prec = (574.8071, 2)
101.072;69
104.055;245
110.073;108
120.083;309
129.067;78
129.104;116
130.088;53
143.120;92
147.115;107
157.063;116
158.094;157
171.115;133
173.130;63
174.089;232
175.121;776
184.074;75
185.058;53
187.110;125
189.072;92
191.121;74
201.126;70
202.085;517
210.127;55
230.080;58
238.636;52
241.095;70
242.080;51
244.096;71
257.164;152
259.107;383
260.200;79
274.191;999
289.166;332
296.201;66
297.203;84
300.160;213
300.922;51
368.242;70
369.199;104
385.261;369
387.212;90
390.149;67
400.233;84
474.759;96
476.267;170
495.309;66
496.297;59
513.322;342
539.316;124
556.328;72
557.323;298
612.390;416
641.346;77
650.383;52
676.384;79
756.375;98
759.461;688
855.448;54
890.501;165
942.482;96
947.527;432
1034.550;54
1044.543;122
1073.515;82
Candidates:
  NSGMFVQPLR, very high
Mods: none
Molecular formula: C50H81N15O14S
Calculated mass: 1147.5808 Da
Mass error: +16.4 ppm
Explained intensity: 52%
Bond coverage: 8 of 9
Stretches of unproven order: P8-L9
Assignments: 175.121 = y1 | 385.261 = y3 | 513.322 = y4 | 612.390 = y5 | 759.461 = y6 | 890.501 = y7 | 947.527 = y8 | 1034.550 = y9 | 202.085 = b2 | 259.107 = b3 | 390.149 = b4 | 158.094 = y1-NH3 | 495.309 = y4-H2O | 496.297 = y4-NH3 | 184.074 = b2-H2O | 185.058 = b2-NH3 | 241.095 = b3-H2O | 242.080 = b3-NH3 | 174.089 = a2 | 101.072 = imm. Q | 104.055 = imm. M | 120.083 = imm. F
Another precursor seems to contribute: MGADFQMSVDSIHER, charge 3, m/z 574.93; its peaks: 189.072 = b2 | 641.346 = y5 | 756.375 = y6 | 855.448 = y7 | 942.482 = y8 | 1073.515 = y9

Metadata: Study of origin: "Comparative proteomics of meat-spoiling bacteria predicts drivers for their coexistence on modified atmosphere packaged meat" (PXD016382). Sample conditions: material: bacterial cells; medium: meat simulation medium; time: exponential growth phase. Digest: trypsin. Peptides were fragmented with HCD and the spectra were recorded on Q Exactive HF-X.